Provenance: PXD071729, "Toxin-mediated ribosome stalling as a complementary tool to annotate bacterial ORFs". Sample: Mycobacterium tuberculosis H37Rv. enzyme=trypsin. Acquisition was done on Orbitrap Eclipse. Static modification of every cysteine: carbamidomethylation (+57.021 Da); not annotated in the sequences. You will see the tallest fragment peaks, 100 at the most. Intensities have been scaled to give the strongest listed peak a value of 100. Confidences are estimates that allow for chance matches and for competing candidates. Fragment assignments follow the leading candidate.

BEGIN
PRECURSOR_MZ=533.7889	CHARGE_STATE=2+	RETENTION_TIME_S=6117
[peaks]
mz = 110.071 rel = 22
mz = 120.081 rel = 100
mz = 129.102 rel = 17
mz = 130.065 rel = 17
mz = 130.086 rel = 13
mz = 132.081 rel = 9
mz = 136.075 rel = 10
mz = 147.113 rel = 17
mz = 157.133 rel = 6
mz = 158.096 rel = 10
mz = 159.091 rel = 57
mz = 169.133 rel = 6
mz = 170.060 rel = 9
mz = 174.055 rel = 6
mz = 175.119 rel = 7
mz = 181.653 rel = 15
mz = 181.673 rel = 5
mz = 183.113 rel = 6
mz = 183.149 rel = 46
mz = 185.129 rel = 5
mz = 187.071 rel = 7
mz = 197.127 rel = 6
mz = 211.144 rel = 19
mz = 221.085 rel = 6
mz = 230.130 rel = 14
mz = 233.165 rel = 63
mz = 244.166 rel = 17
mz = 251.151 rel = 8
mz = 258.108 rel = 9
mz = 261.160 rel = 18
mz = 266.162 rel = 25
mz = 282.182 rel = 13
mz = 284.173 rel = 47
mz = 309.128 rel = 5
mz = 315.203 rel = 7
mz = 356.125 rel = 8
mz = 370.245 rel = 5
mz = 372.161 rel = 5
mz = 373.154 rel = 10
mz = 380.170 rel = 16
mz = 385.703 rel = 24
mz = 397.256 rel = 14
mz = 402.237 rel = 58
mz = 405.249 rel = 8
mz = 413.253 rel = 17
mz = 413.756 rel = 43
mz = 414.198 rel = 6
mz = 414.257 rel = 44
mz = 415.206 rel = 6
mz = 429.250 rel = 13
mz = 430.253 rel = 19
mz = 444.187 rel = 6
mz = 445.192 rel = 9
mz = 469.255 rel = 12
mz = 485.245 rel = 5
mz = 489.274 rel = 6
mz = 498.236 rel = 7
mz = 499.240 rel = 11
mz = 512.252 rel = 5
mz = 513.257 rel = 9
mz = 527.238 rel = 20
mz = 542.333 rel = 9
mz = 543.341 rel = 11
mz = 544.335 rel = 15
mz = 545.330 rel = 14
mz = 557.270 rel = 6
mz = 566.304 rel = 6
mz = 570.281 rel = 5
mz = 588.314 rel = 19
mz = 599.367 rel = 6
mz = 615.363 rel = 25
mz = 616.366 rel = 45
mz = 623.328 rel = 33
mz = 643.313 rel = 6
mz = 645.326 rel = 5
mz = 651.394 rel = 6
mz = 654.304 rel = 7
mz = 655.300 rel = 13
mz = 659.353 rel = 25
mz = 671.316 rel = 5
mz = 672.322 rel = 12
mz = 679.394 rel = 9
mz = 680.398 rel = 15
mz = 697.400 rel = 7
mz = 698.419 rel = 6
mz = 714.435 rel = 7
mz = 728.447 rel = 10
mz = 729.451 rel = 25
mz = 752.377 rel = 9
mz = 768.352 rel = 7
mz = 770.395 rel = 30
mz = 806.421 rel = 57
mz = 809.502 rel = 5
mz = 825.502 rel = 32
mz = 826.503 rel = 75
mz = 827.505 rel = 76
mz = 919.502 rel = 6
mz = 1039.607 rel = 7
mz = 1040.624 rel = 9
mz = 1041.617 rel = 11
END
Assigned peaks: 120.081 = Imm-F, 129.102 = y1-H2O, 130.086 = y1-NH3, 147.113 = y1, 159.091 = Imm-W, 233.165 = a2, 261.160 = b2, 402.237 = y4, 588.314 = y5, 659.353 = y6, 806.421 = y7, 919.502 = y8
Top hit: FLFAWPSAK, near certain
Modified residues: none; Formula: C55H75N11O11; Calculated mass: 1065.5648 Da; Precursor error: -1.4 ppm; Cleavages seen: 6 of 8; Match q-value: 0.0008; Protein: Probable biotin-dependent acyl-coenzyme A carboxylase beta2 subunit (accD2, O86318); Protein positions: 426-434; Organism: Mycobacterium tuberculosis
Apparently also in the isolation window: WADALGGVPLAFIHK (3+, m/z 532.30): 284.173 = y2, 373.154 = b3, 397.256 = y3, 444.187 = b4, 557.270 = b5, 615.363 = y5, 671.316 = b7, 728.447 = y6, 825.502 = y7